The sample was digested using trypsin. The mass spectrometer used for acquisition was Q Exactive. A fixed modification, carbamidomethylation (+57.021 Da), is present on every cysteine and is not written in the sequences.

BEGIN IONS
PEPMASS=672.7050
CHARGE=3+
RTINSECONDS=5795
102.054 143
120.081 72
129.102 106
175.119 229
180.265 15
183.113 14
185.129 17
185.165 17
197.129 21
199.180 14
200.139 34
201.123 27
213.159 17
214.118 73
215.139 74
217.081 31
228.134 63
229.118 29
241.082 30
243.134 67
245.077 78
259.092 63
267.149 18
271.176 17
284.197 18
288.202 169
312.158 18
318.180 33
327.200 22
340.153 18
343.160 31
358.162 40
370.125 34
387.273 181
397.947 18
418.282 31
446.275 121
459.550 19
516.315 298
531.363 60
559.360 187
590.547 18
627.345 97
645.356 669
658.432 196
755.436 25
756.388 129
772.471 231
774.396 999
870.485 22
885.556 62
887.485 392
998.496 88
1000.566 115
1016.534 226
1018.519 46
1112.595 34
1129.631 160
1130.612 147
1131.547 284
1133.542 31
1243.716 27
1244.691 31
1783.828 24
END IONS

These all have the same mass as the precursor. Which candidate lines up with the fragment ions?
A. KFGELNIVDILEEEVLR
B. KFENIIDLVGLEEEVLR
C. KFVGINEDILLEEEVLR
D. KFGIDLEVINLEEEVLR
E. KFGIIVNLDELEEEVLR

Answer: E, KFGIIVNLDELEEEVLR. Matched fragment ions of the b and y series: 10 for A, 8 for B, 10 for C, 9 for D and 15 for E.

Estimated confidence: 0.99
Fragment assignments: 175.119 [y1]; 288.202 [y2]; 387.273 [y3]; 516.315 [y4]; 645.356 [y5]; 774.396 [y6]; 887.485 [y7]; 1016.534 [y8]; 1131.547 [y9]; 446.275 [b4]; 559.360 [b5]; 658.432 [b6]; 772.471 [b7]; 885.556 [b8]; 1129.631 [b10]; 271.176 [y2-NH3]; 627.345 [y5-H2O]; 756.388 [y6-H2O]; 755.436 [b7-NH3]; 1112.595 [b10-NH3]; 418.282 [a4]; 531.363 [a5]; 185.165 [int(IV-CO)]; 200.139 [int(NL-CO)]; 201.123 [int(LD-CO)]; 213.159 [int(IV)]; 214.118 [int(VN)]; 215.139 [int(EL-CO)]; 217.081 [int(DE-CO)]; 228.134 [int(NL)]; 229.118 [int(LD)]; 241.082 [int(EE-H2O)]; 243.134 [int(EL)]; 245.077 [int(DE)]; 259.092 [int(EE)]; 284.197 [int(GII)]; 318.180 [int(FGI)]; 327.200 [int(IVN)]; 340.153 [int(LDE-H2O)]; 343.160 [int(NLD)]; 358.162 [int(LDE)]; 102.054 [Imm-E]; 120.081 [Imm-F]